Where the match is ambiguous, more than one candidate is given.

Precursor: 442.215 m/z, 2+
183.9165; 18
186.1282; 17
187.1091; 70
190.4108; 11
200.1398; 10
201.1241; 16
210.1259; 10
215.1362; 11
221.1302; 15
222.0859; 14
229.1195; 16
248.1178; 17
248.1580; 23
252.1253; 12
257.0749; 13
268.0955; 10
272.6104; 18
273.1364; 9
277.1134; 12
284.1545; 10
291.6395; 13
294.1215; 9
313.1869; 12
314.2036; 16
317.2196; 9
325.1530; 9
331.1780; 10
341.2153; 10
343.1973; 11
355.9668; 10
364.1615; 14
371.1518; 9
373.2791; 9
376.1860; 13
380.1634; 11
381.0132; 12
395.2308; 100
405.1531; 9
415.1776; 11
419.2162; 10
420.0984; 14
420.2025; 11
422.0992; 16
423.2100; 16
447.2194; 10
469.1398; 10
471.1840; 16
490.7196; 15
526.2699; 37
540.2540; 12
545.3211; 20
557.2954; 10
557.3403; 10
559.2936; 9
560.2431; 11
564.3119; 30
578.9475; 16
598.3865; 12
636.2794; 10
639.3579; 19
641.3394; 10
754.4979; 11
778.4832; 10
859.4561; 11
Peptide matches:
  EDLMFTK: confident, 98%
PTMs: none
Theoretical neutral mass: 882.4157 Da
Matched intensity: 22%
Bond coverage: 4 of 6
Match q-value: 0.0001
Order not fixed by the main ion series: E1-D2, T6-K7
Peak identities:
- 248.1580: y2
- 380.1634: internal MFT
- 395.2308: y3
- 471.1840: b4-H2O
- 526.2699: y4
- 636.2794: b5
- 639.3579: y5

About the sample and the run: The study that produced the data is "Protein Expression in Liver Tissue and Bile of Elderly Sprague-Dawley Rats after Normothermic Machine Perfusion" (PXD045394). Sample origin: Rattus norvegicus. Conditions of this sample: strain: Sprague-Dawley; material: liver tissue. Proteins were cut into peptides with trypsin. The data come from impact II.